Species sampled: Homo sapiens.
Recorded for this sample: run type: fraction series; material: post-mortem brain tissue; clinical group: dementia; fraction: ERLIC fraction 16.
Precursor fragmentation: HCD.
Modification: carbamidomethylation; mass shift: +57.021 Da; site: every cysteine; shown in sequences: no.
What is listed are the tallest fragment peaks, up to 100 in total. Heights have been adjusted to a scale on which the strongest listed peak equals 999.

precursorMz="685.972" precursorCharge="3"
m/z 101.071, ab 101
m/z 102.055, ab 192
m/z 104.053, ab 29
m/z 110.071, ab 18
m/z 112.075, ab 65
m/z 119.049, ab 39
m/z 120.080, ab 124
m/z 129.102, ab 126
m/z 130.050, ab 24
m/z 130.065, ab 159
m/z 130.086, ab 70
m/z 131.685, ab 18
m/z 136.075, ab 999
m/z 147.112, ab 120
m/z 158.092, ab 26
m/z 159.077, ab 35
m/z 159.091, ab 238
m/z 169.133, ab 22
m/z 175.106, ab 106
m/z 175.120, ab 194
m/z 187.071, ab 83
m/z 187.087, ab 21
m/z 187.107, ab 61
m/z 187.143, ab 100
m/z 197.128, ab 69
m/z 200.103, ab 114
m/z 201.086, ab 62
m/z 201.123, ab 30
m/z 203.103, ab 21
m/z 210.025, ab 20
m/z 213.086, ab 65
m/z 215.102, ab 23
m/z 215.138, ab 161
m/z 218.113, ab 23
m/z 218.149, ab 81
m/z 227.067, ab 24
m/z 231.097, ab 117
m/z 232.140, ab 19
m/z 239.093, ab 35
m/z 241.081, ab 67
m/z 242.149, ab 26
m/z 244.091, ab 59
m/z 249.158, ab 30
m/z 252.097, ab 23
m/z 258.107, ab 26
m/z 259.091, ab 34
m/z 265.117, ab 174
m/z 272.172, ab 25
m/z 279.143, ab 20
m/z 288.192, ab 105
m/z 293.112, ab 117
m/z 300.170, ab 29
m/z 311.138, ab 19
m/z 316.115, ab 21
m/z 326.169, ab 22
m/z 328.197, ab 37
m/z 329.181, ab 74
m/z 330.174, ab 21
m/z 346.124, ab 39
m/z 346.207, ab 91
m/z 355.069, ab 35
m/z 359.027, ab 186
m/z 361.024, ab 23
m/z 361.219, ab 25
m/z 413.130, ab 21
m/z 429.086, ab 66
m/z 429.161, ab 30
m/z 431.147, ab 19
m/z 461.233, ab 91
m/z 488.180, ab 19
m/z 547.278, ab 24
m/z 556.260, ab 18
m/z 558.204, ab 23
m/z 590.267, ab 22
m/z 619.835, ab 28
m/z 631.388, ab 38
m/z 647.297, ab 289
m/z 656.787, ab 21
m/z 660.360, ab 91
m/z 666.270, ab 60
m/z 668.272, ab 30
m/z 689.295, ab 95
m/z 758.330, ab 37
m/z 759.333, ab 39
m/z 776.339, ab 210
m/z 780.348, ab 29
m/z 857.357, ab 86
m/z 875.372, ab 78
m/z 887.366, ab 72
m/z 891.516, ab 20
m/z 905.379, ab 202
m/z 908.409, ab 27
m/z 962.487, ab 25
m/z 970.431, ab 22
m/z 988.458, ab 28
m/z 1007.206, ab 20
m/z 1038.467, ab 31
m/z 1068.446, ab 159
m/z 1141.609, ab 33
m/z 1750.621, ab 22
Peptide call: LTETEDWLYEEGEDQAK (firm, 99%)
Mods: none
Formula: C89H130N20O36
Matched intensity: 67%
Source protein: Heat shock protein 105 kDa (HSPH1, Q92598)
Protein positions: 669-685
Protein's organism: Homo sapiens
Observed mass: 2054.894 Da
Order not fixed by the main ion series: L1-T2, E3-D6, G12-E13
Ion assignments: Imm-Q at 101.071, Imm-E at 102.055, y1-H2O at 129.102, y1-NH3 at 130.086, Imm-Y at 136.075, y1 at 147.112, internal-EG-CO at 159.077, Imm-W at 159.091, internal-EG at 187.071, a2 at 187.143, b2-H2O at 197.128, internal-QA at 200.103, y2-NH3 at 201.123, internal-TE-CO at 203.103, internal-TE-H2O at 213.086, b2 at 215.138, y2 at 218.149, internal-TE at 231.097, internal-EE-H2O at 241.081, internal-DQ at 244.091, internal-EE at 259.091, internal-YE-CO at 265.117, internal-WL-CO at 272.172, internal-YE at 293.112, internal-WL at 300.170, internal-EEG at 316.115, b3-H2O at 326.169, y3-H2O at 328.197, y3-NH3 at 329.181, internal-TED at 346.124, y3 at 346.207, y4 at 461.233, b5-H2O at 556.260, y6 at 647.297, b6 at 689.295, y7-H2O at 758.330, y7 at 776.339, b7-H2O at 857.357, b7 at 875.372, y8-H2O at 887.366, y8 at 905.379, b8 at 988.458, y9 at 1068.446